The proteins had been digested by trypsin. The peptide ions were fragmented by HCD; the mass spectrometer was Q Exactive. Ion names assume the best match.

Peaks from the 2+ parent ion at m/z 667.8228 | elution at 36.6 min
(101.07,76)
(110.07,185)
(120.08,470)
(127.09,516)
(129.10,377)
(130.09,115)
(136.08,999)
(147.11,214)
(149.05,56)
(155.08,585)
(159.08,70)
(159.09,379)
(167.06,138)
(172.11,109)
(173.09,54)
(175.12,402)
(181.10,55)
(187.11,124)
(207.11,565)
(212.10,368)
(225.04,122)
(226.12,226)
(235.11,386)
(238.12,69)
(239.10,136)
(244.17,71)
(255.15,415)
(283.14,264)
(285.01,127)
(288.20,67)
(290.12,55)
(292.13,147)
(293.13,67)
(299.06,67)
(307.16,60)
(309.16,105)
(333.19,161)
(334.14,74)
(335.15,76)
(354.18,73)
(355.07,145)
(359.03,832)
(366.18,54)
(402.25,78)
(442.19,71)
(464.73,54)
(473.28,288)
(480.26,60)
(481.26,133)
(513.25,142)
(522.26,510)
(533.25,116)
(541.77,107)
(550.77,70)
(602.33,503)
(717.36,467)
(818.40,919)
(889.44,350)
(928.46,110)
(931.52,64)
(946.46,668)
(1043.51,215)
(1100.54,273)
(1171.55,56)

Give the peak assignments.
175.12 = y1 +R, 288.20 = y2 +I, 402.25 = y3 +N, 473.28 = y4 +A, 602.33 = y5 +E, 717.36 = y6 +D, 818.40 = y7 +T, 889.44 = y8 +A, 946.46 = y9 +G, 1043.51 = y10 +P, 522.26 = y10 2+, 1100.54 = y11 +G, 550.77 = y11 2+, 235.11 = b2 +YA, 292.13 = b3 +G, 928.46 = y9-H2O, 464.73 = y9-H2O 2+, 513.25 = y10-H2O 2+, 541.77 = y11-H2O 2+, 207.11 = a2, 127.09 = internal-GP-CO, 155.08 = internal-GP, 173.09 = internal-AT, 212.10 = internal-GPG, 226.12 = internal-AGP, 283.14 = internal-AGPG, 442.19 = internal-PGATD, 136.08 = Imm-Y

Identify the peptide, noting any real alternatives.
YAGPGATDEANIR
ID confidence: 99%

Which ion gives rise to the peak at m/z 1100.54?
m/z: 1100.54 | Ion: y11 | Description: the last 11 residues (GPGATDEANIR), charge 1+

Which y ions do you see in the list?
y1, y2, y3, y4, y5, y6, y7, y8, y9, y10 and y11.